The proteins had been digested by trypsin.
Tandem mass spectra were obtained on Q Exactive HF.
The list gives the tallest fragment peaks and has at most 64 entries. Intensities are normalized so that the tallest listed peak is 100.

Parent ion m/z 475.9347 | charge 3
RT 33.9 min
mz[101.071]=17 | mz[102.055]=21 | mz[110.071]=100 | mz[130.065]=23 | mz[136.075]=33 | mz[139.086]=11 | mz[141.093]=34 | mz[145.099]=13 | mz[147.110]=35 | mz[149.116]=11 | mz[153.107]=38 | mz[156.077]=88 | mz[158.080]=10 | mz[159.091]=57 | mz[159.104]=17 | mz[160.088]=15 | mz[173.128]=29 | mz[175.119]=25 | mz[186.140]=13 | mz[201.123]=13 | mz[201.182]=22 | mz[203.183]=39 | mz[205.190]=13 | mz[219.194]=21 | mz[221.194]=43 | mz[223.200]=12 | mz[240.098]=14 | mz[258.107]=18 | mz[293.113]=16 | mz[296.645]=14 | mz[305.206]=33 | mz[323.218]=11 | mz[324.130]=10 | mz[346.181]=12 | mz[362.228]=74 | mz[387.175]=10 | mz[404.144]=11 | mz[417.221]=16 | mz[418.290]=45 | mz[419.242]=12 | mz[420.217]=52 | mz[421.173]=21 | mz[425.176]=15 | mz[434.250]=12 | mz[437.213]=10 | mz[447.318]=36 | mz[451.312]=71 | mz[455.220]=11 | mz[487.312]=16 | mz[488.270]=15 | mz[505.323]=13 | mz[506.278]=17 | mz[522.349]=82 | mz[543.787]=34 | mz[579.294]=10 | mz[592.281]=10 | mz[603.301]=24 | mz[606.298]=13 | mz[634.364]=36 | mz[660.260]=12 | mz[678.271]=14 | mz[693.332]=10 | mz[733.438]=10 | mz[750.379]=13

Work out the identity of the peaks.
451.31 y1 +K(itraq8); 522.35 y2 +A; 258.11 b2 +QE; 421.17 b3 +Y; 678.27 b5 +EQ; 505.32 y2-NH3; 240.10 b2-H2O; 404.14 b3-NH3; 660.26 b5-H2O; 101.07 a1; 102.06 imm E; 136.08 imm Y

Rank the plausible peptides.
- QEYEQLIAK(itraq8) (prob. 99%)

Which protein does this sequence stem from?
Keratin, type I cytoskeletal 9 (KRT9, P35527, Homo sapiens), residues 328 to 336.